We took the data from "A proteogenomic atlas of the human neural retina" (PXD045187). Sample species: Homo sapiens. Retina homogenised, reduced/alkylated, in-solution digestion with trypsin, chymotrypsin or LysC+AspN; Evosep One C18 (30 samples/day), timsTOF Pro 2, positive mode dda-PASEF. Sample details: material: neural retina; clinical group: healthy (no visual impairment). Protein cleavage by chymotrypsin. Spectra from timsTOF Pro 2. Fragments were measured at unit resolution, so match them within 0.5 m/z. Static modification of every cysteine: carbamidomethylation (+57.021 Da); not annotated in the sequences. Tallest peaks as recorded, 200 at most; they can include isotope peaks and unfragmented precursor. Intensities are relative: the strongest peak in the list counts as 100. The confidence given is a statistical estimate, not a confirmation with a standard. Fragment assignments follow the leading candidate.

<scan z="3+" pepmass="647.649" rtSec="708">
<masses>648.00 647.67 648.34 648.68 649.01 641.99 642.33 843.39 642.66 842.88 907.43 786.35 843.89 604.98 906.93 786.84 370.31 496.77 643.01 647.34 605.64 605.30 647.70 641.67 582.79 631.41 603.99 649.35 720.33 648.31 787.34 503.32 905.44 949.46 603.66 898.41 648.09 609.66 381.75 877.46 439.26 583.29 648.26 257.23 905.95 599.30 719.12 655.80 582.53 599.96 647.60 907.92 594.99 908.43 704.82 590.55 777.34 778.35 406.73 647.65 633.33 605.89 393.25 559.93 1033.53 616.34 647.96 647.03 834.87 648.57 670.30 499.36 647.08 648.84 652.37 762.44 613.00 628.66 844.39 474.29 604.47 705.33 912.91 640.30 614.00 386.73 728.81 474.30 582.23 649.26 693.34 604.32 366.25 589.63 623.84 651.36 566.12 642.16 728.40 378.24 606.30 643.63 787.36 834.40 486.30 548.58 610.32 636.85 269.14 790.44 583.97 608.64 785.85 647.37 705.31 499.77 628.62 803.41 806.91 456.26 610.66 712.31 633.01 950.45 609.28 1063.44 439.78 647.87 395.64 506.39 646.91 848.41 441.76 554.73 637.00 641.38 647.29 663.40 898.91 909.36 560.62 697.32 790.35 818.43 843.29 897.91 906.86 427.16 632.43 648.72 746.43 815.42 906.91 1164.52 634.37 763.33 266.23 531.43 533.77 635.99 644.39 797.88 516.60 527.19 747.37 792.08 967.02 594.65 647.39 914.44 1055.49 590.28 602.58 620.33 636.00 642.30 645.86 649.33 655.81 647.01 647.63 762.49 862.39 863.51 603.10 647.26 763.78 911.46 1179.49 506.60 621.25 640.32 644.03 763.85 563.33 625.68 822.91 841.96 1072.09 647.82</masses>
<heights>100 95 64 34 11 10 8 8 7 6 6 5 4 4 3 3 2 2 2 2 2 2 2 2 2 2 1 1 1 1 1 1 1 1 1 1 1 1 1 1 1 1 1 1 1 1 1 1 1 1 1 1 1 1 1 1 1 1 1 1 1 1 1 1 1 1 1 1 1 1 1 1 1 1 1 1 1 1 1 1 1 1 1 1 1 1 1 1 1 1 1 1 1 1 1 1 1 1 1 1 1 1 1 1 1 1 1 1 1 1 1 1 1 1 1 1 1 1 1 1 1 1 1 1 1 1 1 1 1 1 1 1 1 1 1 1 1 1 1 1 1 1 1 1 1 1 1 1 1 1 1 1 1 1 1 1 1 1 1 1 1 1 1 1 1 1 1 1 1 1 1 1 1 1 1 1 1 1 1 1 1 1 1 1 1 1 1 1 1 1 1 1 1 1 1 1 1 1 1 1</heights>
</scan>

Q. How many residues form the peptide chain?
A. 16 residues long.

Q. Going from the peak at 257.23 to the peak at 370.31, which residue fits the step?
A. The two peaks differ by 113.08; this matches leucine or isoleucine (L/I), residue mass 113.08.

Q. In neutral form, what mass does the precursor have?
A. 1939.925 Da, from (m/z − 1.00728) × 3.

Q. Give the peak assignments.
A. 503.32 y4, 631.41 y5 +K, 762.44 y6 +M, 381.75 y6^2, 877.46 y7 +D, 439.26 y7^2, 496.77 y8^2 +D, 1164.52 y10 +GD, 582.79 y10^2, 786.35 y13^2 +YED, 842.88 y14^2 +I, 906.93 y15^2 +K, 604.98 y15^3, 257.23 b2 +KK, 370.31 b3 +I, 949.46 b8, 1179.49 b10 +DD, 905.44 b15^2, 603.99 b15^3, 641.99 parent-18^3, 632.43 y5 iso1, 950.45 b8 iso1

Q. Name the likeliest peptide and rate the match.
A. KKIYEDGDDDMKRTIN [99%]